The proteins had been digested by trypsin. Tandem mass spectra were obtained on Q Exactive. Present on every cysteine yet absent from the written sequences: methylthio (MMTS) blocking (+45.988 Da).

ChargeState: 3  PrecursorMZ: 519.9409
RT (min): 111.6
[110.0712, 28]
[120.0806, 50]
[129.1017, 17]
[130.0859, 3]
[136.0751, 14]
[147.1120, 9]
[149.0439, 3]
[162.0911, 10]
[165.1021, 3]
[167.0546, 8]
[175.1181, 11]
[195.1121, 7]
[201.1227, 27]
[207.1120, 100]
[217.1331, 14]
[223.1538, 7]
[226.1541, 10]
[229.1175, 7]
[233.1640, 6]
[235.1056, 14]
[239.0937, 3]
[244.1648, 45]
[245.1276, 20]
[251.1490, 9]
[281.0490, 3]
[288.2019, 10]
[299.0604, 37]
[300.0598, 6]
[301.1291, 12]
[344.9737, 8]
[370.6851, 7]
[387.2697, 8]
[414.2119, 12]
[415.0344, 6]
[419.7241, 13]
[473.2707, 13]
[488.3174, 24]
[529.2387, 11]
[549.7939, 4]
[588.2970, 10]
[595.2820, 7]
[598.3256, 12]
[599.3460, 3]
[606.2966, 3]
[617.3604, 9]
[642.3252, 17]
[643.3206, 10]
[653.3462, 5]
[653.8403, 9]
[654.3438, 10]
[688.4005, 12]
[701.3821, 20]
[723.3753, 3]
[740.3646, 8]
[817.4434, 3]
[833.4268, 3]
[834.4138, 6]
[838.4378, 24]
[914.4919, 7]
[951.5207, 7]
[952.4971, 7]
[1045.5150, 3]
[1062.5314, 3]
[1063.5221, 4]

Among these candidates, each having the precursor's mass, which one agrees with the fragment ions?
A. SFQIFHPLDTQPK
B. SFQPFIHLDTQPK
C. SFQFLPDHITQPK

B

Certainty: 99%
Marked peaks:
imm. H 110.07
imm. F 120.08
y1-H2O 129.10
y1-NH3 130.09
y1 147.11
int LD-CO 201.12
a2 207.11
int PF-CO 217.13
int IH-CO 223.15
y2-H2O 226.15
int LD 229.12
b2 235.11
y2 244.16
int PF 245.13
int IH 251.15
y7 2+ 419.72
y4 473.27
y9 2+ 549.79
y5 588.30
y10 2+ 598.33
y11-H2O 2+ 653.35
y11-NH3 2+ 653.84
y11-NH3 2+ iso1 654.34
y6 701.38
int PFIHLD 723.38
y7 838.44
y8 951.52
b8-H2O 952.50